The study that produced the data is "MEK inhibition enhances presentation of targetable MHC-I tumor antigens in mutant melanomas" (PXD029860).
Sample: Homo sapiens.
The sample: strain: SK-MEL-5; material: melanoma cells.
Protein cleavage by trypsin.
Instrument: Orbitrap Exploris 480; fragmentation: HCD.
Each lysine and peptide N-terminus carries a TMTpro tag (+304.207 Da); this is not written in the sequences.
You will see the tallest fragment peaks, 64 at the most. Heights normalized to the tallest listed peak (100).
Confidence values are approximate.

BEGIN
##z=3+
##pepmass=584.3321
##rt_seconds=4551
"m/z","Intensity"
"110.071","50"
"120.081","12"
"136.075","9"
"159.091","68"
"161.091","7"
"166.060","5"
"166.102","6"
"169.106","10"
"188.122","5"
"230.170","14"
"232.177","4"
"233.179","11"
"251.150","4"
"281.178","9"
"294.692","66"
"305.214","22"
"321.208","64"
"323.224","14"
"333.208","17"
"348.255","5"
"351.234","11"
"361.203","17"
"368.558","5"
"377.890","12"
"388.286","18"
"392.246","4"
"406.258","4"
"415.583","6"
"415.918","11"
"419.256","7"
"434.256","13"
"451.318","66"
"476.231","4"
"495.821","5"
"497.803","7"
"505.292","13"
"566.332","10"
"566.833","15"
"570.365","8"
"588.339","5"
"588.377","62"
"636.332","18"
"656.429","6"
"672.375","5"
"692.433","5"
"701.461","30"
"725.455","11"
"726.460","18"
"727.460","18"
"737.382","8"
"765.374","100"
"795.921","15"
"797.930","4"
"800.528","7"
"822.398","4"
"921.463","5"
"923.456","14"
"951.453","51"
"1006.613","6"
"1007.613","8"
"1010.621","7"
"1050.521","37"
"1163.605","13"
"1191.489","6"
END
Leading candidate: EAMEWVIHK
Match confidence: 99%
Modified residues: only the fixed ones | Chemical formula: C68[13C]14H129N15[15N]4O20S | Calculated mass: 1749.9733 Da | Precursor error: +0.7 ppm | Bond coverage: 8 of 8 | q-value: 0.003 | Source protein: PRELI domain containing protein 3B (PRELID3B, Q9Y3B1) | Position in protein: 158-166 | Protein's organism: Homo sapiens | Observed mass: 1749.974 Da | Order not fixed by the main ion series: none
Identified fragments: imm. H (110.071); imm. W (159.091); internal IH (251.150); y2++ (294.692); cleaved tag (305.214); y3++ (351.234); a1 (406.258); b1 (434.256); y1 (451.318); b2 (505.292); y2-H2O (570.365); y2 (588.377); b3 (636.332); y3 (701.461); a4 (737.382); b4 (765.374); y4 (800.528); a5 (923.456); b5 (951.453); b6 (1050.521); b7 (1163.605)